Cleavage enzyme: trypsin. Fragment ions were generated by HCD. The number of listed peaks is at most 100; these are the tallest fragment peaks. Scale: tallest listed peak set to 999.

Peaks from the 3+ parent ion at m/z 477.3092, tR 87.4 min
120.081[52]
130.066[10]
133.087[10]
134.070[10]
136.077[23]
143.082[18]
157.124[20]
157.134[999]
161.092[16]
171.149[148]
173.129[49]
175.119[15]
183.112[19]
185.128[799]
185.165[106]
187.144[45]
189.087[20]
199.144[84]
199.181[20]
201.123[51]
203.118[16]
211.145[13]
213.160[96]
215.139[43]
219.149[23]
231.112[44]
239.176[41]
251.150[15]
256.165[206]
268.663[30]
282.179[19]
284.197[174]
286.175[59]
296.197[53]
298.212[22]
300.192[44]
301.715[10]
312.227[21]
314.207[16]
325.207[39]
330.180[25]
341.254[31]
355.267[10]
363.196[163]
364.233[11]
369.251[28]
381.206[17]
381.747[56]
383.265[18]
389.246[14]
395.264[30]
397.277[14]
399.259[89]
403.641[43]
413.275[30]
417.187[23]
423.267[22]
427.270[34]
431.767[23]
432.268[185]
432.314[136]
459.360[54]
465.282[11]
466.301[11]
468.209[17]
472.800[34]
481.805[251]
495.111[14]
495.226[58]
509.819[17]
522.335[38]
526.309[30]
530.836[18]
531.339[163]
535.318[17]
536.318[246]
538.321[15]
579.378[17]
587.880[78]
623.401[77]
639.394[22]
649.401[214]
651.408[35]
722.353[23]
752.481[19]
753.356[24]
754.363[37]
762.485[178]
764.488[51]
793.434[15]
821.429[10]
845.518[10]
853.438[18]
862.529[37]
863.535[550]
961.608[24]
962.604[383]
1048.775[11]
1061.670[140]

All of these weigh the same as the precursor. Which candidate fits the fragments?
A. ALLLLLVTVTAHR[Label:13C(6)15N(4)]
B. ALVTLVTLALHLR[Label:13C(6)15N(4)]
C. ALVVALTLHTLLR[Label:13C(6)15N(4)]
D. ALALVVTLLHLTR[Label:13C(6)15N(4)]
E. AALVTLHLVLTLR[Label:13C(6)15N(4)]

D.

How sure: 99%
Marked peaks:
a2	157.134
int. VV-CO	171.149
int. VT-CO	173.129
int. VT-H2O	183.112
b2	185.128
int. LV-CO	185.165
int. TL-CO	187.144
int. VV	199.144
int. VT	201.123
int. LV	213.160
int. TL	215.139
int. LH	251.150
b3	256.165
y4(2+)	268.663
int. VVT-H2O	282.179
int. ALV	284.197
y2	286.175
int. VTL-H2O	296.197
int. LAL	298.212
int. VVT	300.192
int. LVV	312.227
int. VTL	314.207
y5(2+)	325.207
a4	341.254
int. LLH	364.233
b4	369.251
y6(2+)	381.747
int. ALVV	383.265
int. LALV	397.277
y3	399.259
int. LVVT	413.275
y7-H2O(2+)	423.267
y7(2+)	432.268
int. TLLH	465.282
y8-H2O(2+)	472.800
y8(2+)	481.805
y9-H2O(2+)	522.335
y9(2+)	531.339
y4	536.318
y10(2+)	587.880
b12(2+)	623.401
y5	649.401
y6	762.485
y7-H2O	845.518
y7	863.535
y8	962.604
y9	1061.670